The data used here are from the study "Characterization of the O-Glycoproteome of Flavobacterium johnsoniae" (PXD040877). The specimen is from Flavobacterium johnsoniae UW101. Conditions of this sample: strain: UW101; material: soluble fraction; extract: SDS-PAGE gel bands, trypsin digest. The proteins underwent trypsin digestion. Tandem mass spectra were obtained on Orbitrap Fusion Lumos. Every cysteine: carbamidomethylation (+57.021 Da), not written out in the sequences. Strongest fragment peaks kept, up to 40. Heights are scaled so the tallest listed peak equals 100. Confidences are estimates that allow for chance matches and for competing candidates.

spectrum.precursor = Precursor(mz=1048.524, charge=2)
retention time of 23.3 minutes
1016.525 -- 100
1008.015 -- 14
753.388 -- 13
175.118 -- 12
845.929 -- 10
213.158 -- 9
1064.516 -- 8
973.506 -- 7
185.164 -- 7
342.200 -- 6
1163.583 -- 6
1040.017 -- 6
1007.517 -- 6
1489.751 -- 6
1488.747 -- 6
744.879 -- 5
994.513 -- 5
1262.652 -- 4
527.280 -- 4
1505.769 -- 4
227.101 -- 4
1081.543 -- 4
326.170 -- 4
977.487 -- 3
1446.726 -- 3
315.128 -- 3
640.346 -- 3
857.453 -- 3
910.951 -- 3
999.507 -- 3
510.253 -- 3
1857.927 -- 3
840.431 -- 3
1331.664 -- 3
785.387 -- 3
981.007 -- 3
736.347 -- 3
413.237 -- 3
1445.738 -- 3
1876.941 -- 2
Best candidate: IVEANPEVVSHNM[+15.9949]ETVRR (highly likely, 90%)
Mods: oxidation on M13
Elemental formula: C87H146N28O30S
Explained intensity: 65%
Cleavages seen: 5 of 17
From protein: Lipoyl synthase (lipA, A5FNF9)
Taxon: Flavobacterium johnsoniae
Neutral mass: 2095.033 Da
Residues the ladder does not order: I1-V2, P6-R17
Fragment ions: y1 at 175.118, a2 at 185.164, b2 at 213.158, int. EAN at 315.128, int. PEV at 326.170, b3 at 342.200, b4 at 413.237, b5-NH3 at 510.253, b5 at 527.280, b7-NH3 at 736.347, y13-CH4SO++ at 753.388, y13++ at 785.387, y7-CH4SO at 857.453, y8-CH4SO at 994.513, p-CH4SO++ at 1016.525, p-NH3++ at 1040.017, y9-CH4SO at 1081.543, y13-CH4SO at 1505.769, b17-CH4SO at 1857.927